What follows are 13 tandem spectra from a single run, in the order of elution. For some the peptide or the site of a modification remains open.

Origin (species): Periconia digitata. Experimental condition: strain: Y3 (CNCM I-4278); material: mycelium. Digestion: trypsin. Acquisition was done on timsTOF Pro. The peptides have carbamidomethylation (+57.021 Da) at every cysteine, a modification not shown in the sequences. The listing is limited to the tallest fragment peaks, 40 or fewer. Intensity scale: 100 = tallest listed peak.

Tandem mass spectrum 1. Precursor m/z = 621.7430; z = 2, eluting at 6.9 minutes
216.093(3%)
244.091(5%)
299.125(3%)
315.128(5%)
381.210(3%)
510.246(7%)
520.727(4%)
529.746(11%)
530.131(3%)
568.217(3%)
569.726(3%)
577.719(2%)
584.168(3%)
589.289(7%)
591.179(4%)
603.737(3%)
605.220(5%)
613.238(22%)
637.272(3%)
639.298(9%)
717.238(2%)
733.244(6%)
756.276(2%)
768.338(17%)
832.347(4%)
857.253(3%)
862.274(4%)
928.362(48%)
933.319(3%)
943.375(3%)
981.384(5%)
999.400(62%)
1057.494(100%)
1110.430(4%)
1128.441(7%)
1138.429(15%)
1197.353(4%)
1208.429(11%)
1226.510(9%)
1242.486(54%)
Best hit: NEACEEEAYK
Conf.: firm, 99%
Peaks accounted for: 381.210 y3, 510.246 y4, 639.298 y5, 768.338 y6, 928.362 y7, 999.400 y8, 1128.441 y9, 244.091 b2, 315.128 b3, 733.244 b6, 862.274 b7, 933.319 b8, 981.384 y8-H2O, 1110.430 y9-H2O, 216.093 a2, 613.238 precursor-NH3²⁺, 1242.486 precursor

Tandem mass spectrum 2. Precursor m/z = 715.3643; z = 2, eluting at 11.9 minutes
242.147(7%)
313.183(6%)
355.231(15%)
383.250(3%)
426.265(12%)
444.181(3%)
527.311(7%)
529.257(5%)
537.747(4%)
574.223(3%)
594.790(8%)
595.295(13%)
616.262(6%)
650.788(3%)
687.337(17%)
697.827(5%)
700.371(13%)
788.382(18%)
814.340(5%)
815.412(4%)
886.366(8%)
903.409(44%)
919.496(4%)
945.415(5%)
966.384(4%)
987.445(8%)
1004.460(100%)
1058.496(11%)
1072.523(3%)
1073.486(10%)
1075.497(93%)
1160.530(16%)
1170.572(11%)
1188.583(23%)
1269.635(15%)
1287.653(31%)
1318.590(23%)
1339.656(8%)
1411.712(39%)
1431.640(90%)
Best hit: AAVLATDTNNTNPK
Conf.: firm, 99%
Peaks accounted for: 687.337 y6, 788.382 y7, 903.409 y8, 1004.460 y9, 1075.497 y10, 1188.583 y11, 594.790 y11²⁺, 1287.653 y12, 242.147 b3, 355.231 b4, 426.265 b5, 527.311 b6, 1072.523 b11, 886.366 y8-NH3, 987.445 y9-NH3, 529.257 y10-H2O²⁺, 1170.572 y11-H2O, 1269.635 y12-H2O, 444.181 internal NNTN

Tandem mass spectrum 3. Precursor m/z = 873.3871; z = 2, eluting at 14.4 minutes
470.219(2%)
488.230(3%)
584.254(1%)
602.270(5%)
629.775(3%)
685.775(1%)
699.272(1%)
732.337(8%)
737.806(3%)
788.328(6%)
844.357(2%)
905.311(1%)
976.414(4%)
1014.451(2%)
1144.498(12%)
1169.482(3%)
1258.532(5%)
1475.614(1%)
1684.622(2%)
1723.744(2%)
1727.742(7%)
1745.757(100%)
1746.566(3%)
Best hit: GITSENPADEPTEEEK
Conf.: good, 90%
Peaks accounted for: 732.337 y6, 976.414 y8, 1144.498 y10, 1258.532 y11, 629.775 y11²⁺, 737.806 y13²⁺, 788.328 y14²⁺, 488.230 b5, 602.270 b6, 1014.451 b10, 844.357 y7-NH3, 685.775 y12-NH3²⁺, 470.219 b5-H2O, 584.254 b6-H2O, 1745.757 precursor

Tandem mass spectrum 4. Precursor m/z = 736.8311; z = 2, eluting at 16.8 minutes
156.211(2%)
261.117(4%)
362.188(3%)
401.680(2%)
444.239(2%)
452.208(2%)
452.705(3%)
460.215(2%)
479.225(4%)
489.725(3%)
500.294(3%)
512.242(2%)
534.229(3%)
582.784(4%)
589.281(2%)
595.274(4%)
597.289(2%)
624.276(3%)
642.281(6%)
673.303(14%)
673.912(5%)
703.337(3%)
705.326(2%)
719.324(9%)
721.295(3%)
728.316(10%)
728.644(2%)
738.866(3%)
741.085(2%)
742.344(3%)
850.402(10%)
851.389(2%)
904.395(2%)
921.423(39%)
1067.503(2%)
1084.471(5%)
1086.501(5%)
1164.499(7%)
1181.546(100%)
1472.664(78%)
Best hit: GAYPYAFNNHYR
Conf.: fair, 70%
Lower-ranked matches: anything else - speculative, 30%
Peaks accounted for: 589.281 y4, 703.337 y5, 850.402 y6, 921.423 y7, 1181.546 y9, 904.395 y7-NH3, 452.705 y7-NH3²⁺, 1164.499 y9-NH3, 534.229 b5-H2O, 728.316 precursor-NH3²⁺, 1472.664 precursor, 479.225 internal PYAF

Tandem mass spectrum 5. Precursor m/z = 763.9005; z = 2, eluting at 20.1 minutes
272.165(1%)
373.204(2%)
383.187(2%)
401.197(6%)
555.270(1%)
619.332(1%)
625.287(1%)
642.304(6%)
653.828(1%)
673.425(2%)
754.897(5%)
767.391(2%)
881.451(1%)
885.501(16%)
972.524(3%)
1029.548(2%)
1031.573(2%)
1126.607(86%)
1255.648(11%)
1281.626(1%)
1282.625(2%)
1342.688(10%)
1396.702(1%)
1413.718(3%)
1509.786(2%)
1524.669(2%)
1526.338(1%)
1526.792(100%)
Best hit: LASEPGSPDGTVAVVK
Conf.: firm, 99%
Peaks accounted for: 673.425 y7, 885.501 y9, 972.524 y10, 1029.548 y11, 1126.607 y12, 1255.648 y13, 1342.688 y14, 1413.718 y15, 272.165 b3, 401.197 b4, 555.270 b6, 642.304 b7, 1281.626 b14, 619.332 y13-H2O²⁺, 1396.702 y15-NH3, 383.187 b4-H2O, 373.204 a4, 754.897 precursor-H2O²⁺, 1526.792 precursor

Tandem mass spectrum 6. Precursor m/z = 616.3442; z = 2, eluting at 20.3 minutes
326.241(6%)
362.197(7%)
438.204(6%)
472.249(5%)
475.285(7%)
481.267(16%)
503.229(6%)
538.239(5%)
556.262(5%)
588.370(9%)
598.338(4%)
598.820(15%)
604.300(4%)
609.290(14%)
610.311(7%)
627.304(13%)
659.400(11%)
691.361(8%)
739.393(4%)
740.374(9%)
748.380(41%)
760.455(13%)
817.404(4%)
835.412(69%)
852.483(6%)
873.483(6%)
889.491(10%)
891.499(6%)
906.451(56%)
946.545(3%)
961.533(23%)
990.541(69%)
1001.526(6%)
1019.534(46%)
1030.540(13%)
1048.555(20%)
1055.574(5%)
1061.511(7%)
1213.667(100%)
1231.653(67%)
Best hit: VLLASGSADGTIK
Conf.: good, 90%
Peaks accounted for: 691.361 y7, 748.380 y8, 835.412 y9, 906.451 y10, 1019.534 y11, 326.241 b3, 817.404 y9-H2O, 1001.526 y11-H2O
Likely also present: QITETALISQK, charge 2, m/z 616.35; its peaks: 475.285 y4, 588.370 y5, 760.455 y7, 889.491 y8, 990.541 y9

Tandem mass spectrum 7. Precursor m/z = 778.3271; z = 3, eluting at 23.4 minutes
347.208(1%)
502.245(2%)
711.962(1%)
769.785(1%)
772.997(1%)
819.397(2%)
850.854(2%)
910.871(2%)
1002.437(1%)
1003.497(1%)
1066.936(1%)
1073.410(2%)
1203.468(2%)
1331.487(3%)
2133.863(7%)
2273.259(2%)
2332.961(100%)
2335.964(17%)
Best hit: TVEAISQQYEEPSPSVDSSAR plus an iron(III) ion in place of three protons (+52.911 Da), site not determined
Conf.: tentative, 40%
Lower-ranked matches: anything else - tentative, 60%
Peaks accounted for: 1066.936 y19²⁺, 1073.410 b9, 1331.487 b11, 2332.961 precursor

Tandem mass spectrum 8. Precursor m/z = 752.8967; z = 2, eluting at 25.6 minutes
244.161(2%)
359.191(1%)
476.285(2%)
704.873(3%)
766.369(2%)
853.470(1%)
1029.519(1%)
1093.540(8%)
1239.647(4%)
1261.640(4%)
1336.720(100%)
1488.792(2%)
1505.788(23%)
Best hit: PAPPLQTNDIVDPK
Conf.: good, 90%
Peaks accounted for: 244.161 y2, 359.191 y3, 1029.519 y9, 1239.647 y11, 1336.720 y12, 476.285 b5, 1261.640 b12

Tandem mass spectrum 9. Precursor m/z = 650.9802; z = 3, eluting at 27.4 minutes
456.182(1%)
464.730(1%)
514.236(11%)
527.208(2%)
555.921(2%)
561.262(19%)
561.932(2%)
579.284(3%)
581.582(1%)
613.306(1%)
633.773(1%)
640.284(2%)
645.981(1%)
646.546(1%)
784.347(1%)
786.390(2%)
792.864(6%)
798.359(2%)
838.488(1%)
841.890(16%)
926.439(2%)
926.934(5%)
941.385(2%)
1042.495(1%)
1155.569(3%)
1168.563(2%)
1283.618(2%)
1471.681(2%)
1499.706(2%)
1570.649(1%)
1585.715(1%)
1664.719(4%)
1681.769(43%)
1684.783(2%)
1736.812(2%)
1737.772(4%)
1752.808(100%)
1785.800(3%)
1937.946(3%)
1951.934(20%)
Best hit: VVAPNGEELDADKVPNFH
Conf.: good, 90%
Peaks accounted for: 514.236 y4, 613.306 y5, 1042.495 y9, 1155.569 y10, 792.864 y14²⁺, 1681.769 y15, 561.262 y15³⁺, 1752.808 y16, 926.439 y17²⁺, 784.347 y14-NH3²⁺, 527.208 internal PNGEE, 926.934 y17²⁺ M+1

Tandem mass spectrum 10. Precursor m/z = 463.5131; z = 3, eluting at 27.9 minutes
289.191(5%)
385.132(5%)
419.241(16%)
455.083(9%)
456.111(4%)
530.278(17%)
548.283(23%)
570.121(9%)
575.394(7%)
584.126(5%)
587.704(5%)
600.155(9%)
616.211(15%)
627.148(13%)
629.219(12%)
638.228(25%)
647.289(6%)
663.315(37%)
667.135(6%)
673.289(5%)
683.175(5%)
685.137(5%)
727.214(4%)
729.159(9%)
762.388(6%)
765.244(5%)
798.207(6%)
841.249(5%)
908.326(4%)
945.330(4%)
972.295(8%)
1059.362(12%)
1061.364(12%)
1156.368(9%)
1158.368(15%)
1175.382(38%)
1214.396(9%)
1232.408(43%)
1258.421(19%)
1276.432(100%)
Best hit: LTDDEVDEMIR with an iron(III) ion in place of three protons (+52.911 Da); the site is not settled
Conf.: good, 90%
Peaks accounted for: 419.241 y3, 548.283 y4, 663.315 y5, 762.388 y6, 1059.362 y8, 587.704 y9²⁺, 638.228 y10²⁺, 627.148 b5, 841.249 b7, 1214.396 b10, 530.278 y4-H2O, 1156.368 y9-H2O, 1258.421 y10-NH3, 629.219 y10-H2O²⁺

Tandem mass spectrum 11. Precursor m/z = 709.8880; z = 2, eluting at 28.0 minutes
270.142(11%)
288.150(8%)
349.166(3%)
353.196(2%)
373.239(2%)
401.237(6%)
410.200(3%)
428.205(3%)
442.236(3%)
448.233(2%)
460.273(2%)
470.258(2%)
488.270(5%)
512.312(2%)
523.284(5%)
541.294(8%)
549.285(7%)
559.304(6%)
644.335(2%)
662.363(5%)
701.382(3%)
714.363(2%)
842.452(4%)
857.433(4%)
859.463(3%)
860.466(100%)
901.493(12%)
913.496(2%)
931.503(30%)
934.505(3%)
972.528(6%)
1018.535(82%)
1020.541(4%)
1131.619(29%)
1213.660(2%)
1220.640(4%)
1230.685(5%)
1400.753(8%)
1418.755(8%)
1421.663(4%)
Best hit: STVLSAPTLTVSDK
Conf.: firm, 99%
Peaks accounted for: 349.166 y3, 448.233 y4, 549.285 y5, 662.363 y6, 860.466 y8, 931.503 y9, 1018.535 y10, 1131.619 y11, 1230.685 y12, 288.150 b3, 401.237 b4, 488.270 b5, 559.304 b6, 842.452 y8-H2O, 913.496 y9-H2O, 1213.660 y12-NH3, 270.142 b3-H2O, 470.258 b5-H2O, 541.294 b6-H2O, 373.239 a4, 460.273 a5, 1418.755 precursor

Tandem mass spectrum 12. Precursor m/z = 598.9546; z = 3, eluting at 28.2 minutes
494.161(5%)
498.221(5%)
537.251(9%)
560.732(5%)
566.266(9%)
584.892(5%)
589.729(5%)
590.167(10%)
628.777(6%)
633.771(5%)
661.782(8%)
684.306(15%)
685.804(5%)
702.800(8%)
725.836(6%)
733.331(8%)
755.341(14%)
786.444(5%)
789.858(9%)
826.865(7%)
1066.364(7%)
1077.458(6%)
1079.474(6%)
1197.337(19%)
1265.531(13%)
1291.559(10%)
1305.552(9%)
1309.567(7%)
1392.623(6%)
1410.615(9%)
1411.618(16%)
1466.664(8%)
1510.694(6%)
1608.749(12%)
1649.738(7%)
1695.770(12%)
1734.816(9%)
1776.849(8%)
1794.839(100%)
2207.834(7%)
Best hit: VSVVTGASGPTGIGIEAAR and an iron(III) ion in place of three protons (+52.911 Da), position not fixed by the fragments
Conf.: tentative, 40%
Lower-ranked matches: anything else - tentative, 60%
Peaks accounted for: 1309.567 y14, 1410.615 y15, 755.341 y16²⁺, 1608.749 y17, 1695.770 y18, 1077.458 y11-NH3, 1291.559 y14-H2O, 1794.839 precursor

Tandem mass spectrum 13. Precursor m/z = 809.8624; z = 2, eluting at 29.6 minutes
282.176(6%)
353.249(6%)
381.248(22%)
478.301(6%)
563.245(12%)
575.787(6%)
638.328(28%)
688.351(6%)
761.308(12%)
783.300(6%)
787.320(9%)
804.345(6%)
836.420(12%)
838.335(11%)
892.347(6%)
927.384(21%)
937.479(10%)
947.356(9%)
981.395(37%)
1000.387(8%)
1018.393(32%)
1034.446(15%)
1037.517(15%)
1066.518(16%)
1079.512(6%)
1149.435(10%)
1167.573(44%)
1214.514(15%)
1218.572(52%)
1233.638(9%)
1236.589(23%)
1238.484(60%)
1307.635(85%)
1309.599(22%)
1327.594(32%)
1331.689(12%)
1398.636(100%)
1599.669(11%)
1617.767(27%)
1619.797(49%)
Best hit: LAPVPCPTTETCAMA
Conf.: firm, 99%
Peaks accounted for: 783.300 y7, 981.395 y9, 1238.484 y11, 282.176 b3, 381.248 b4, 478.301 b5, 638.328 b6, 836.420 b8, 937.479 b9, 1066.518 b10, 1167.573 b11, 1327.594 b12, 1398.636 b13, 1309.599 b12-H2O